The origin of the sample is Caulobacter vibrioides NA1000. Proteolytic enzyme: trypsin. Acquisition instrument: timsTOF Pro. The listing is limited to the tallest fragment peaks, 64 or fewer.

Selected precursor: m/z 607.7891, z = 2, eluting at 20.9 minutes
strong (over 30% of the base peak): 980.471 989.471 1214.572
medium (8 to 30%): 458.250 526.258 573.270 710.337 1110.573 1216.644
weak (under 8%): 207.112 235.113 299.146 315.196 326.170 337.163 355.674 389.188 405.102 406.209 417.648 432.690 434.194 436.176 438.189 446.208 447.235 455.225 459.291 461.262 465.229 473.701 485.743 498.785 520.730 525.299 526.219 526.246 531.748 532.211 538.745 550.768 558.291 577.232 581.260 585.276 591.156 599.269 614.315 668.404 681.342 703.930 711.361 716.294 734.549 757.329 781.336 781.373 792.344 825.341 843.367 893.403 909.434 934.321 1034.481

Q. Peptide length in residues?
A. Residues: 10.

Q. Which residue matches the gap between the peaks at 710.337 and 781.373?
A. They sit 71.036 apart, and that matches alanine (A) (residue mass 71.037).

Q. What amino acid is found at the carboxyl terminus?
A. The residue is arginine (R).

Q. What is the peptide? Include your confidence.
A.
- YAAQAHDPWR (0.99)

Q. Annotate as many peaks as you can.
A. 458.25 y3; 573.27 y4; 710.34 y5; 355.67 y5^2; 781.37 y6; 909.43 y7; 455.23 y7^2; 980.47 y8; 526.26 y9^2; 757.33 b7; 520.73 b9^2; 446.21 y7-H2O^2; 1034.48 y9-NH3; 207.11 a2; 599.27 p-NH3^2; 1214.57 p; 337.16 internal-QAH

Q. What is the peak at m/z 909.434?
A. Ion: y7. m/z: 909.434. Corresponds to the last 7 residues (QAHDPWR), charge 1+.

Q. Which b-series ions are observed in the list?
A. b7 and b9.

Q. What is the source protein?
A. Alpha/beta hydrolase superfamily protein (CCNA_00360, A0A0H3C6M5), residues 224 to 233.